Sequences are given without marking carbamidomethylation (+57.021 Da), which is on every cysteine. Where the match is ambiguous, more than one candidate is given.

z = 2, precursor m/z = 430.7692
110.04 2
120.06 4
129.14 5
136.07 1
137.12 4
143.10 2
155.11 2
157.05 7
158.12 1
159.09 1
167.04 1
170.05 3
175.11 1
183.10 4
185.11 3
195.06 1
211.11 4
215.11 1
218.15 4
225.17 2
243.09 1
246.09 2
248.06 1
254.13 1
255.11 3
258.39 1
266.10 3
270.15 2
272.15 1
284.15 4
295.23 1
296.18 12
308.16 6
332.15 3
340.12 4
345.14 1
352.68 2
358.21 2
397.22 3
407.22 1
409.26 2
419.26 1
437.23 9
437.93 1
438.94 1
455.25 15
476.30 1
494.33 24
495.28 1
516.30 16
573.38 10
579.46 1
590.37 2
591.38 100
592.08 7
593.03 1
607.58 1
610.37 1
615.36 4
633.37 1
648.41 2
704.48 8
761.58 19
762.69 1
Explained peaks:
155.11,y1
284.15,y2
397.22,y3
494.33,y4
591.38,y5
296.18,y5++
704.48,y6
761.58,y7
157.05,b2
270.15,b3
137.12,y1-H2O
266.10,y2-H2O
573.38,y5-H2O
129.14,a2
495.28,y4 isotope
762.69,y7 isotope
Ranked matches:
  VGLPPLEK(+8) (0.99)
Chemical formula: C34[13C]6H69N7[15N]2O11
Theoretical neutral mass: 859.5259 Da
Error: -2.3 ppm
Bonds covered: 7 of 7
Source protein: Trifunctional enzyme subunit beta, mitochondrial (HADHB, P55084)
Protein's organism: Homo sapiens

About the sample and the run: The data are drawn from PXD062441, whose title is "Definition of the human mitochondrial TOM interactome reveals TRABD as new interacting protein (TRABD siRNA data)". Taxon: Homo sapiens. The study maps the human mitochondrial TOM complex interactome and identifies TRABD as a new interactor. In this dataset, HEK293 cells were treated with TRABD siRNA or non-targeting siRNA, SILAC labelled, and lysates were mixed to measure the effect of TRABD knockdown on the cellular proteome, in four biological replicates with a label switch. Conditions of this sample: strain: HEK293 Flp-In T-REx; material: whole cell lysate; medium: SILAC DMEM high glucose with 10% dialyzed FBS; time: 72 h after siRNA transfection; silac mix: TRABD siRNA versus non-targeting siRNA. The sample was digested using trypsin. Mass spectrometer Orbitrap Ascend, fragmentation HCD. Fragments were measured at unit resolution, so match them within 0.5 m/z.